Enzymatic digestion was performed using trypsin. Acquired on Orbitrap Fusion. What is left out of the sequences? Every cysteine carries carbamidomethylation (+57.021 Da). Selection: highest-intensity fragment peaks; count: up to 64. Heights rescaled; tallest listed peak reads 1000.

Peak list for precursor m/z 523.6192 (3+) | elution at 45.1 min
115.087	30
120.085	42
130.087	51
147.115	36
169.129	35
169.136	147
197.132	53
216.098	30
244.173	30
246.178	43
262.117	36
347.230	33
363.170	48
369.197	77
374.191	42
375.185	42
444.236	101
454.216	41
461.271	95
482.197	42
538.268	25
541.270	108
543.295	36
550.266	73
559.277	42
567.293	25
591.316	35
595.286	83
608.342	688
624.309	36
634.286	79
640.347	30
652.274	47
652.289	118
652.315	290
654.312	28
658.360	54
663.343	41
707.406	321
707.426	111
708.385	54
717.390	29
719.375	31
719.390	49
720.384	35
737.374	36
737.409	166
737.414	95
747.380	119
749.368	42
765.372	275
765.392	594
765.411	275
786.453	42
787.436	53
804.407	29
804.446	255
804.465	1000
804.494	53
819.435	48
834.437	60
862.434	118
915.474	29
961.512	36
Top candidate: GGTEHLGLPVFNTVK, probability 0.99
Mods: none
Precursor mass error: -0.0 ppm
Matched intensity: 59%
Backbone bonds with an ion: 11 of 14
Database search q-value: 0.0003
Observed mass: 1567.836 Da
Order not shown by the fragments: G1-T3, E4-H5
Annotation: 130.087 y(1)-NH3+, 147.115 y(1)+, 216.098 b(3)+, 246.178 y(2)+, 262.117 FN internal, 347.230 y(3)+, 374.191 b(8)-H2O++, 461.271 y(4)+, 482.197 b(5)+, 567.293 a(6)+, 591.316 y(5)-NH3+, 595.286 b(6)+, 608.342 y(5)+, 624.309 a(7)+, 634.286 b(7)-H2O+, 652.315 b(7)+, 658.360 PVFNTV internal, 707.406 y(6)+, 719.390 y(13)-NH3++, 747.380 b(8)-H2O+, 765.392 b(8)+, 786.453 y(7)-H2O+, 787.436 y(7)-NH3+, 804.465 y(7)+, 862.434 b(9)+, 961.512 b(10)+